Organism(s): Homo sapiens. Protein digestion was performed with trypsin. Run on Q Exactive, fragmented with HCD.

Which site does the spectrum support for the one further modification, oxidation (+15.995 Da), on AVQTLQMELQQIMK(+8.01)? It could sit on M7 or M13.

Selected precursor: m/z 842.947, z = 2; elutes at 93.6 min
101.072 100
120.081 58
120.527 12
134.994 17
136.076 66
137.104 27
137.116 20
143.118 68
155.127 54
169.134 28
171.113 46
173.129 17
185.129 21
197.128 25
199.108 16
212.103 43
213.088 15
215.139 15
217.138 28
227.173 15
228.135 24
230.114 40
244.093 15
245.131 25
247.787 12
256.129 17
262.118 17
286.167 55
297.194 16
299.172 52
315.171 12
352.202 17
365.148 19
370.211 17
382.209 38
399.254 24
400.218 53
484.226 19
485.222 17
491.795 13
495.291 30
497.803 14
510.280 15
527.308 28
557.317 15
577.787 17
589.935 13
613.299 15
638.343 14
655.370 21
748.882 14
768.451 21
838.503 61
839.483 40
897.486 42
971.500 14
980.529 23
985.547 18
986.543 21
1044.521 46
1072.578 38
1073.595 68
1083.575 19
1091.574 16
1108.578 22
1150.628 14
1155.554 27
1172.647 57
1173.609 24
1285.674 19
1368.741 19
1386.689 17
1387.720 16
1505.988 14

The site turns out to be M7: AVQTLQM(+15.99)ELQQIMK(+8.01). The fragment evidence, y2 at 286.167, y4 at 527.308 and y7 at 897.486, agrees with M7 but not with M13.

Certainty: almost certain, 99%
Fragment annotation: 101.07 Q immonium | 137.12 y1-H2O | 143.12 a2 | 155.13 y1 | 171.11 b2 | 286.17 y2 | 299.17 b3 | 370.21 int LQQ | 382.21 b4-H2O | 399.25 y3 | 400.22 b4 | 495.29 b5-H2O | 510.28 y4-NH3 | 527.31 y4 | 577.79 y9-H2O++ | 638.34 y5-NH3 | 655.37 y5 | 748.88 y12-H2O++ | 768.45 y6 | 897.49 y7 | 980.53 y8-CH4SO | 1044.52 y8 | 1155.55 y9-NH3 | 1285.67 y10